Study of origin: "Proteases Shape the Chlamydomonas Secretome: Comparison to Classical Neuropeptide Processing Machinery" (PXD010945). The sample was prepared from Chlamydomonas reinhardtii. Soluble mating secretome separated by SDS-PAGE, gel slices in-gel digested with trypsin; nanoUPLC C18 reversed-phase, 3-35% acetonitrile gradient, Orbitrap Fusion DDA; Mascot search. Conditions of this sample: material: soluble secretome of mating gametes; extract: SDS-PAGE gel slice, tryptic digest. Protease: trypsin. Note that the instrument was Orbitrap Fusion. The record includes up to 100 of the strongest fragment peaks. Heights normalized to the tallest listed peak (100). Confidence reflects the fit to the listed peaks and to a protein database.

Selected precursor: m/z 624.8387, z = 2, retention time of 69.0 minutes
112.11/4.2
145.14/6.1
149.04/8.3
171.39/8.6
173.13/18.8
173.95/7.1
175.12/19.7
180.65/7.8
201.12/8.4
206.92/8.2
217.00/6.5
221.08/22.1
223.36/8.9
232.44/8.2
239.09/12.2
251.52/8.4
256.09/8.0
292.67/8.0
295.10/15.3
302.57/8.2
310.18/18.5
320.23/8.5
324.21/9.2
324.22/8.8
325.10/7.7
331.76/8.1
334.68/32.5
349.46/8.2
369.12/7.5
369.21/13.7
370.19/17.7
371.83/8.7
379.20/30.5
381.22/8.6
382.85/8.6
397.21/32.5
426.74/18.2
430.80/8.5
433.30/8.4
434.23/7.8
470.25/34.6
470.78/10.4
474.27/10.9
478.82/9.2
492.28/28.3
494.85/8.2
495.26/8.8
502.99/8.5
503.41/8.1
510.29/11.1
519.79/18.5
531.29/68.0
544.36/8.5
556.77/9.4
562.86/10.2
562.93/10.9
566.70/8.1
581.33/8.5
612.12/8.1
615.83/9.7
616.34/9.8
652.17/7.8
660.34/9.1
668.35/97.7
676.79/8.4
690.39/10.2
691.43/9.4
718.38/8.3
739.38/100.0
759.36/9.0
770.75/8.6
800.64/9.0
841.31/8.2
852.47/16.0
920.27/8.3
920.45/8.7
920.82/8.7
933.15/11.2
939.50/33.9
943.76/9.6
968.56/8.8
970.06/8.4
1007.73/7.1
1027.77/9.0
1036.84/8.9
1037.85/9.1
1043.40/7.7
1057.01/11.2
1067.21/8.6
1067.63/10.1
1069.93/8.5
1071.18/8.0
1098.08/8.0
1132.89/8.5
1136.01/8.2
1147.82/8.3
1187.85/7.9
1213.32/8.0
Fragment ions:
175.12: y1
474.27: y4
531.29: y5
668.35: y6
334.68: y6++
739.38: y7
370.19: y7++
852.47: y8
426.74: y8++
939.50: y9
470.25: y9++
519.79: y10++
310.18: b3
397.21: b4
510.29: b5
581.33: b6
718.38: b7
379.20: b4-H2O
492.28: b5-H2O
369.21: a4
690.39: a7
615.83: prec-H2O++
173.13: int SI-CO
201.12: int SI
616.34: prec-H2O++ 13C
Peptide matches: {"[Gln->pyro-Glu]-QVVSIAHGGLER": 0.99}
Calculated mass: 1247.6622 Da; Matched intensity: 51%; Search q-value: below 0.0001; Protein match: Glutamate--cysteine ligase (CHLRE_02g077100v5, A8IA77); Position in protein: 421-432; Neutral mass: 1247.663 Da; Residues the ladder does not order: Q1-V2, G9-E11